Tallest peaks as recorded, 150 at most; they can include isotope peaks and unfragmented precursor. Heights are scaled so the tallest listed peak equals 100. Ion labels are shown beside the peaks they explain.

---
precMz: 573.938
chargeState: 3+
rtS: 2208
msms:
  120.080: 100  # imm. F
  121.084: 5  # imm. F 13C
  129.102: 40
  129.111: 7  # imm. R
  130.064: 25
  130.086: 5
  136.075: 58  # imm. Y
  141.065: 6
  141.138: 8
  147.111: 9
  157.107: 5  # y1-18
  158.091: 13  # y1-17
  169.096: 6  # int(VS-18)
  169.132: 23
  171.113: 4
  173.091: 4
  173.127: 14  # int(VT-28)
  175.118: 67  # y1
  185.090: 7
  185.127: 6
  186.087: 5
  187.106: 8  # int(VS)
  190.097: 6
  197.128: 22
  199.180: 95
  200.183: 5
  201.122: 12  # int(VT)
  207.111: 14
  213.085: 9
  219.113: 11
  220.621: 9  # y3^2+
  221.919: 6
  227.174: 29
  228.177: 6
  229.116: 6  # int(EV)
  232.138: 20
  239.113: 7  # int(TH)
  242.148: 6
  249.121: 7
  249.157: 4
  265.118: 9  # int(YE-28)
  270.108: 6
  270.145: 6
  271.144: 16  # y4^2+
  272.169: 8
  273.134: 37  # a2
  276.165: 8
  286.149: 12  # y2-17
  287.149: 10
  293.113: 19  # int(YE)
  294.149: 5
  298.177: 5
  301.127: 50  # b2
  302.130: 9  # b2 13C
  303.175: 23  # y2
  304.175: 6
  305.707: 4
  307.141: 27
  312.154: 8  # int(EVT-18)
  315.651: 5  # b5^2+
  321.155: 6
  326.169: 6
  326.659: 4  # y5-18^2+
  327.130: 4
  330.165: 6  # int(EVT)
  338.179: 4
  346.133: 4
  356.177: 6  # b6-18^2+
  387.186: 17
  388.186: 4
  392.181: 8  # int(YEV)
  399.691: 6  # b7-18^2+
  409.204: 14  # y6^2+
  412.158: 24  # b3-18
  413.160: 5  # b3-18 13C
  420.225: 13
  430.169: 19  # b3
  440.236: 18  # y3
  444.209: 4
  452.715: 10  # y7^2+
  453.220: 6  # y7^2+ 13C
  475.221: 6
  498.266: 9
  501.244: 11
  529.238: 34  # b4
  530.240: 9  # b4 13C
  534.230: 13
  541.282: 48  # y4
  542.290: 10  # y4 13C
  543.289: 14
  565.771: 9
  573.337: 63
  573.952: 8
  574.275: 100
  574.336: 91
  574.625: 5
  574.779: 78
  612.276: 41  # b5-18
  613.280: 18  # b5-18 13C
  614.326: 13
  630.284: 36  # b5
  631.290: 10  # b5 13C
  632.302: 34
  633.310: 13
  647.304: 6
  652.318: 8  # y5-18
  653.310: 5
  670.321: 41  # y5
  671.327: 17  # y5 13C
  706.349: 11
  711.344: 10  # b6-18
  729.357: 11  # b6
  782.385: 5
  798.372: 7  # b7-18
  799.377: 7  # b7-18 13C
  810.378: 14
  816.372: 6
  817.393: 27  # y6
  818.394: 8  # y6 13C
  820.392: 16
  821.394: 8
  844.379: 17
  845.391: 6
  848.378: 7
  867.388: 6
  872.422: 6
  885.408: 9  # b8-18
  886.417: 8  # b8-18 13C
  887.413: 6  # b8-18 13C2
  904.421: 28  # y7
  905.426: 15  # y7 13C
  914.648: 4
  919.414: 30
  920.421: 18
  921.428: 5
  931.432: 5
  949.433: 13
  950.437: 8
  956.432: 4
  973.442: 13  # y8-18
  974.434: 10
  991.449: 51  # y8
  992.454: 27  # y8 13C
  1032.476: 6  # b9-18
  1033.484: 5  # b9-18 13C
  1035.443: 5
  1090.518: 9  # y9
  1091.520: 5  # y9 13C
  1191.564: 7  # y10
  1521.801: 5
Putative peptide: HYEVTVSSFETHQR (99%)
Modifications: none | Chemical formula: C75H110N22O25 | Intensity explained: 49% | Bond coverage: 12 of 13 | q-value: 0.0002 | Protein's organism: Nitrospira moscoviensis | Order taken from the database: H1-Y2
Probably co-isolated: FRDDLYYR, charge 2, m/z 574.28; its peaks: 304.175 [b2], 338.179 [y2], 501.244 [y3], 534.230 [b4], 614.326 [y4], 810.378 [b6], 844.379 [y6]

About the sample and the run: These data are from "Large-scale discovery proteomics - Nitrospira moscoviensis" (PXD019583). Sampled organism(s): Nitrospira moscoviensis. enzyme=trypsin. Instrument = Q Exactive.